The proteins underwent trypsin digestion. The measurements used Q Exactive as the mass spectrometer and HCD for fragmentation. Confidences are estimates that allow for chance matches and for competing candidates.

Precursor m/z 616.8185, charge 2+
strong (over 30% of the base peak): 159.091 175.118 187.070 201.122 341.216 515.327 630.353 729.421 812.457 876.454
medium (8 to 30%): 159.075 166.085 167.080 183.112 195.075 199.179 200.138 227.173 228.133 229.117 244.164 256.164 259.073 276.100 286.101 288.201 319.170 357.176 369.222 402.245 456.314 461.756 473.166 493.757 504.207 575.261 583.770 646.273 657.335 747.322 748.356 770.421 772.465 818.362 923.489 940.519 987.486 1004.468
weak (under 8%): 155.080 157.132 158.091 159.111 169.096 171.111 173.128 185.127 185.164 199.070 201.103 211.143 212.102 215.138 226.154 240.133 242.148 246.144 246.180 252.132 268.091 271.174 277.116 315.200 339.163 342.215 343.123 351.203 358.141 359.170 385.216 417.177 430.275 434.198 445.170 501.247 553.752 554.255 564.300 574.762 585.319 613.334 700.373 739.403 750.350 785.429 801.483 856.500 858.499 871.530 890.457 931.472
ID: DLQM(ox)VDINLR
Confidence: 99%
Modified residues: oxidation on M4
Elemental formula: C51H89N15O18S
Share of listed intensity explained: 45%
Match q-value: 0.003
Peak annotations: y(1)-NH3+ = 158.091, y(1)+ = 175.118, a(2)+ = 201.122, b(2)+ = 229.117, y(2)-NH3+ = 271.174, y(2)+ = 288.201, b(3)-H2O+ = 339.163, internal INL = 341.216, b(3)+ = 357.176, y(3)-NH3+ = 385.216, y(3)+ = 402.245, y(8)-H2O++ = 493.757, b(4)+ = 504.207, y(4)+ = 515.327, y(5)+ = 630.353, y(6)+ = 729.421, y(7)-CH4SO+ = 812.457, y(7)+ = 876.454, y(8)-CH4SO+ = 940.519, y(8)-NH3+ = 987.486